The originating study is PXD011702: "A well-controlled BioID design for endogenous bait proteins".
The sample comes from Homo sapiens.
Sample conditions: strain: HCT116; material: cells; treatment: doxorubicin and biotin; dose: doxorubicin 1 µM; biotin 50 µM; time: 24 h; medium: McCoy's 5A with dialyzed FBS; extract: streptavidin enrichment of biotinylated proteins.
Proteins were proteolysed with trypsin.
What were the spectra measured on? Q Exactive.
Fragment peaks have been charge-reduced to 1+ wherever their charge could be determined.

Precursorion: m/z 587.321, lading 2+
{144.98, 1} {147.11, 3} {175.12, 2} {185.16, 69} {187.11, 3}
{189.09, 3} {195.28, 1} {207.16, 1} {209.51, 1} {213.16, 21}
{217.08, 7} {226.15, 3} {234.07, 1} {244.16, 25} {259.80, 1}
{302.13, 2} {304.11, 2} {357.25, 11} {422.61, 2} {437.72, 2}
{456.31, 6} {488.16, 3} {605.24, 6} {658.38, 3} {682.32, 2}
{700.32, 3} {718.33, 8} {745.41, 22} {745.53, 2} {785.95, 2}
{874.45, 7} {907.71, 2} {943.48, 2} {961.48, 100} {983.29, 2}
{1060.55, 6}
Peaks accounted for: 147.11: y1; 185.16: a2; 187.11: internal VS; 189.09: internal SE-CO; 213.16: b2; 217.08: internal SE; 226.15: y2-H2O; 244.16: y2; 302.13: internal SDV; 304.11: internal SES; 357.25: y3; 437.72: y8^2; 456.31: y4; 658.38: y6; 700.32: b7-H2O; 718.33: b7; 745.41: y7; 874.45: y8; 943.48: y9-H2O; 961.48: y9; 1060.55: y10
Best candidate: LVSESSDVLPK
ID confidence: near certain, 99%
Molecular formula: C51H88N12O19 | Theoretical neutral mass: 1172.6289 Da | Bond coverage: 9 of 10 | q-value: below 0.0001 | Taxon: Homo sapiens | Measured neutral mass: 1172.627 Da